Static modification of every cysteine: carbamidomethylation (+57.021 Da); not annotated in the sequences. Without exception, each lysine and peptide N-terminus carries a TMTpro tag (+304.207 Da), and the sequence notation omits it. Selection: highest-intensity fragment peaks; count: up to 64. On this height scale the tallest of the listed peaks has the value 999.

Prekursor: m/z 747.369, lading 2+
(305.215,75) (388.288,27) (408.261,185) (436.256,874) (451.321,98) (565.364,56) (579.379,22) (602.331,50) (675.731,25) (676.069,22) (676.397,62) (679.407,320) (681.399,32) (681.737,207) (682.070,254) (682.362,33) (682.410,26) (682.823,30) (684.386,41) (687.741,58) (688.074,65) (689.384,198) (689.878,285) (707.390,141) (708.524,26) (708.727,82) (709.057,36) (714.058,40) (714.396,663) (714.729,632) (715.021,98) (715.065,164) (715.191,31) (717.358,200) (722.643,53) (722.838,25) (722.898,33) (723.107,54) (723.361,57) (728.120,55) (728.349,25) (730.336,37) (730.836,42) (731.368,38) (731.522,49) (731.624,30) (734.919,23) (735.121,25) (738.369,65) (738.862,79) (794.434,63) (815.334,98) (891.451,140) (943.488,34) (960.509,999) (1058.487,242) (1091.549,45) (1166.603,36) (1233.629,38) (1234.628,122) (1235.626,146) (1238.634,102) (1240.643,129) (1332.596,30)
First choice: MPS[Phospho]DNNK [very high]
Formula: C47[13C]14H103N12[15N]4O22PS
Share of listed intensity explained: 42%
Bonds covered: 5 of 6
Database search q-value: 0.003
From protein: RAVE complex protein Rav1 C-terminal domain-containing protein (PF3D7_0804500, A0A143ZZV5)
Position in protein: 5908-5914
Taxon: Plasmodium falciparum
Residues whose order the peaks leave open: P2-S3
Peaks accounted for:
y6-H3PO4 960.509
b1 436.256
y3 679.407
y6 1058.487
b4-H3PO4 717.358
a1 408.261
y1 451.321
b4 815.334
precursor-NH3 2+ 738.862
cleaved tag 305.215
precursor-H2O 2+ 738.369
y4 794.434
y2 565.364
b3-H3PO4 602.331

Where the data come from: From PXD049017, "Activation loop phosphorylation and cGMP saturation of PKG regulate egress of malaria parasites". Organism: Plasmodium falciparum 3D7. Sample conditions: strain: 3D7; material: schizonts; treatment: compound 2 for 2 h then washout for 15 min; extract: phosphopeptides (SMOAC TiO2 and Fe-NTA), high pH reversed-phase fraction; tmt mix: PKG-GFP control, pkg T695A and pkg T695E lines (rapamycin treated), 3 biological x 2 technical replicates; fraction: 4. Proteins were proteolysed with trypsin. Precursors were fragmented using CID; instrument: Orbitrap Eclipse.